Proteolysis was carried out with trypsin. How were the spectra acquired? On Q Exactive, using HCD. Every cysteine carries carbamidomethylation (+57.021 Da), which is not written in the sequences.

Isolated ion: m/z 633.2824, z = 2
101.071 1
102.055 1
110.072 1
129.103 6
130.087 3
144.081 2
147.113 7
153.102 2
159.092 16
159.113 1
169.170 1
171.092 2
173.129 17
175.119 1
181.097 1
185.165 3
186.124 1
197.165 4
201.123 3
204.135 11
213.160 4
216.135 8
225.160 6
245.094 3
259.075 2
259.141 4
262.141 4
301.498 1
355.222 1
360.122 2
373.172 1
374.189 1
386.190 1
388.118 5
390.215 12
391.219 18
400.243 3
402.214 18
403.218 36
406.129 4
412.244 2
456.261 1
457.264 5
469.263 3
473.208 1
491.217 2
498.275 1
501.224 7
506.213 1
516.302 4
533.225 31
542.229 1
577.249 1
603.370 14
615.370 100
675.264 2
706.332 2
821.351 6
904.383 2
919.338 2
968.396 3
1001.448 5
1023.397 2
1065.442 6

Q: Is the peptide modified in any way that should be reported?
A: Yes, it bears oxidation on M4.

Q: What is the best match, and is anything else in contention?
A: SIPM[+15.9949]DSIDEDK (0.99)

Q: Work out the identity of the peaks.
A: y9^2 = 533.225, a2 = 173.129, y9-64^2 = 501.224, y1 = 147.113, y1-18 = 129.103, y9 = 1065.442, y7 = 821.351, y9-64 = 1001.448, y2 = 262.141, y1-17 = 130.087, b2 = 201.123, y8 = 968.396, y6 = 706.332, internal PM[+15.9949]DSID = 675.264, internal PM[+15.9949]D = 360.122, Imm-E = 102.055, y4 = 506.213, b5-18 = 542.229, y3-18 = 373.172, internal IPM[+15.9949]D = 473.208

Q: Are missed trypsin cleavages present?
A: None.

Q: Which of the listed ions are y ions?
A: y1, y2, y4, y6, y7, y8 and y9.